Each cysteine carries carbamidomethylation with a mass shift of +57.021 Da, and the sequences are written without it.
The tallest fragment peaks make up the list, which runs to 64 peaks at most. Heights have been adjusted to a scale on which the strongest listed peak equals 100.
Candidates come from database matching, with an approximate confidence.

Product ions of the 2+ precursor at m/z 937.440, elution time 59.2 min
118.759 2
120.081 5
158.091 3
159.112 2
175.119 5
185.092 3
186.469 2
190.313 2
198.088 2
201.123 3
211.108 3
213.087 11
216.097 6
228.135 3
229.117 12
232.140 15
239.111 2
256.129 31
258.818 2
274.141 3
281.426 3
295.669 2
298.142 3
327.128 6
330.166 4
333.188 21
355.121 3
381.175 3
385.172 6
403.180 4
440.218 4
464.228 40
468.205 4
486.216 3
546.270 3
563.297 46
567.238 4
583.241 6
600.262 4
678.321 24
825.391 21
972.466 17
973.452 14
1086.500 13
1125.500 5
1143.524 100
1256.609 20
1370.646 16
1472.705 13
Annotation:
175.12 y1
232.14 y2
333.19 y3
464.23 y4
563.30 y5
678.32 y6
825.39 y7
972.47 y8
1086.50 y9
1143.52 y10
1256.61 y11
1370.65 y12
274.14 b3
403.18 b4
158.09 y1-NH3
546.27 y5-NH3
256.13 b3-H2O
385.17 b4-H2O
486.22 b5-H2O
600.26 b6-H2O
198.09 int(TN-H2O)
201.12 int(VE-CO)
211.11 int(VE-H2O)
216.10 int(TN)
228.14 int(NI)
229.12 int(VE)
330.17 int(VET)
120.08 immonium F
Match: SSVETNIGNFFDVMTGR (99%)
Mods: none; Theoretical neutral mass: 1872.8676 Da; Source protein: Complement C1q tumor necrosis factor-related protein 3 (C1QTNF3, Q9BXJ4); Protein positions: 138-154; Organism: Homo sapiens

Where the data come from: Organism of origin: Homo sapiens. Fragmentation method: HCD.